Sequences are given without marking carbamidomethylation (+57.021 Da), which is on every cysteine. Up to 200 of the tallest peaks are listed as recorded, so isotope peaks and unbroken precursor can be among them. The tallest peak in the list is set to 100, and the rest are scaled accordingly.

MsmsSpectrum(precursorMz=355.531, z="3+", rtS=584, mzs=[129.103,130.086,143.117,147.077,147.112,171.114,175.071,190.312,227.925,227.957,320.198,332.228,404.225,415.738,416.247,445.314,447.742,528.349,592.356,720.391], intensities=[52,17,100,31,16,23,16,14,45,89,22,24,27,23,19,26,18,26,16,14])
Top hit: AVSSQM(+15.99)IGKK - high, 99%
Cleavages seen: 6 of 9; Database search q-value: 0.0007; Source protein: Succinate--CoA ligase [ADP-forming] subunit beta, mitochondrial (Sucla2, G5BTQ7); Protein positions: 130-139; Protein's organism: Heterocephalus glaber; Measured neutral mass: 1063.571 Da
Assignments:
129.103	y1-H2O
130.086	y1-NH3
143.117	a2
147.077	SS-CO internal
147.112	y1
171.114	b2
175.071	SS internal
332.228	y3
404.225	y7 2+
415.738	y8-CH4SO 2+
445.314	y4
447.742	y8 2+
528.349	y5-CH4SO
592.356	y5

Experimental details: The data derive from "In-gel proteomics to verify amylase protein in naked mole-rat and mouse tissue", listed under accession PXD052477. Species in the dataset: Mus musculus and Heterocephalus glaber. The study asks how naked mole-rat hearts handle glycogen under anoxia and whether amylase protein is present in naked mole-rat and mouse organs. Heart, liver and brain homogenates from both species were separated by SDS-PAGE, and bands in the expected amylase size ranges were excised and analysed by proteomics to verify amylase. Conditions of this sample: extract: in-gel tryptic digest. Digestion of the proteins employed trypsin. The instrument in this experiment was Orbitrap Exploris 480; ions were fragmented by HCD.